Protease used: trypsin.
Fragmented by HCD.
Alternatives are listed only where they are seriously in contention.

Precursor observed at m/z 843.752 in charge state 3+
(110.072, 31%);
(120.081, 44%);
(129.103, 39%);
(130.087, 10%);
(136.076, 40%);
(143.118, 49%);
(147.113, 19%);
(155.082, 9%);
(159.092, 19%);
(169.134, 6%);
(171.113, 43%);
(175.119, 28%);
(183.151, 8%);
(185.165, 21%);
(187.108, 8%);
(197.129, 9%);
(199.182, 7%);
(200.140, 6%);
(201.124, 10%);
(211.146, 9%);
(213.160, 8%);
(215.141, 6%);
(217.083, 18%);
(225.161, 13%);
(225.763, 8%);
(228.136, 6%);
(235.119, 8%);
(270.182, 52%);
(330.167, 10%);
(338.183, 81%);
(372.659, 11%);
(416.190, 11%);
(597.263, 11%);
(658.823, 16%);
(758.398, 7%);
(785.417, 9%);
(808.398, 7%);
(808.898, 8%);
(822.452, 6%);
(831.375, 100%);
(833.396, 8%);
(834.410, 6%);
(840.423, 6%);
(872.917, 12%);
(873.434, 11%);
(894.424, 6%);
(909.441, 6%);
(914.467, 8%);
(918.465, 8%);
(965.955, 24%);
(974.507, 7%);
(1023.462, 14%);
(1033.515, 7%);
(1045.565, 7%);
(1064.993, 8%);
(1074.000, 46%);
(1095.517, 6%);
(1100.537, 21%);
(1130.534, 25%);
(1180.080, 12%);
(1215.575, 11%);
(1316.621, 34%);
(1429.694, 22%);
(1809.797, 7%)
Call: GLVITDWEALDRLTDPHGSDYR (high)
Mods: none | Molecular formula: C111H169N31O37 | Monoisotopic mass: 2528.2296 Da | Share of listed intensity explained: 68% | Bond coverage: 12 of 21 | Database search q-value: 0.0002 | Order taken from the database: G1-L2, A9-D11, R12-D15, P16-H17, G18-D20
Marked peaks:
110.072 → imm(H)
136.076 → imm(Y)
143.118 → a(2)
159.092 → imm(W)
171.113 → b(2)
175.119 → y(1)
185.165 → int LV-CO
197.129 → int IT-H2O
213.160 → int LV
215.141 → int IT
217.083 → int TD
235.119 → int PH
270.182 → b(3)
330.167 → int ITD
338.183 → y(2)
416.190 → y(7)^2
597.263 → y(5)
658.823 → y(11)^2
785.417 → b(7)
808.398 → y(14)^2
808.898 → y(14)^2 13C
831.375 → y(7)
872.917 → y(15)^2
914.467 → b(8)
965.955 → y(16)^2
1023.462 → y(17)^2
1064.993 → y(18)-H2O^2
1074.000 → y(18)^2
1130.534 → y(19)^2
1180.080 → y(20)^2
1316.621 → y(11)